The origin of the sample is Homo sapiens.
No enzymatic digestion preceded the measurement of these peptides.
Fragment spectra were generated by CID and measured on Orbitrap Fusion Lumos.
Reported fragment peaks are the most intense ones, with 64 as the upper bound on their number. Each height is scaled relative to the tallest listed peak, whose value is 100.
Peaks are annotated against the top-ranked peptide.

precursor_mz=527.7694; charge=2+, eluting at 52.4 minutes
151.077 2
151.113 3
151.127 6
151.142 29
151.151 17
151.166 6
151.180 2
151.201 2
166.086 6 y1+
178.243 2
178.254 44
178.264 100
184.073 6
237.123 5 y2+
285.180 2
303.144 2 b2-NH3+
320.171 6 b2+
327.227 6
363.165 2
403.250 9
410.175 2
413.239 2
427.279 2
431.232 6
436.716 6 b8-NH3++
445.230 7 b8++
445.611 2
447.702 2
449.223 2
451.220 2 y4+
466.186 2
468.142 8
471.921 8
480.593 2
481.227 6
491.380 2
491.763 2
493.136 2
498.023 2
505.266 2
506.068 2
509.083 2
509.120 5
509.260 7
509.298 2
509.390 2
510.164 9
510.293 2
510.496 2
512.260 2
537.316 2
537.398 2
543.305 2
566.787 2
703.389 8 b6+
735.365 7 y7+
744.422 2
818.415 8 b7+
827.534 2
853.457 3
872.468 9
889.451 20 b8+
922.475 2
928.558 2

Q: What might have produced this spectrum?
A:
  YRLGNVDAF (0.99)